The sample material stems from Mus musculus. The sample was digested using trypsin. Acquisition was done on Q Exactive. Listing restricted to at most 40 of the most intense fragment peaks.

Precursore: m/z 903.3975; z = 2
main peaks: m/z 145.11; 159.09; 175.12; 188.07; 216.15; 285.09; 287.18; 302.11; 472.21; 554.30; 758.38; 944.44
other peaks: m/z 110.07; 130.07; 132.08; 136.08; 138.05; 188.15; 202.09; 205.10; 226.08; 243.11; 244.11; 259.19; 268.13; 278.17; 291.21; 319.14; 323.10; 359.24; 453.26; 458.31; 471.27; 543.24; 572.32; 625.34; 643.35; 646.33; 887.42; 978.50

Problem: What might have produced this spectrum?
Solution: [iTRAQ4plex]-AAPSTADEGWDNQNW
Conf.: secure, 99%
Alternatives: n/a

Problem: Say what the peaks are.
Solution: 205.10 [y1], 319.14 [y2], 216.15 [b1], 287.18 [b2], 471.27 [b4], 572.32 [b5], 643.35 [b6], 758.38 [b7], 887.42 [b8], 944.44 [b9], 302.11 [y2-NH3], 453.26 [b4-H2O], 554.30 [b5-H2O], 625.34 [b6-H2O], 188.15 [a1], 259.19 [a2], 243.11 [internal NQ], 244.11 [internal GW], 472.21 [internal PSTAD], 159.09 [immonium W], 145.11 [cleaved tag]

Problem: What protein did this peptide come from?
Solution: ADP-ribosylation factor GTPase-activating protein 1 (Arfgap1, Q9EPJ9), residues 400 to 414.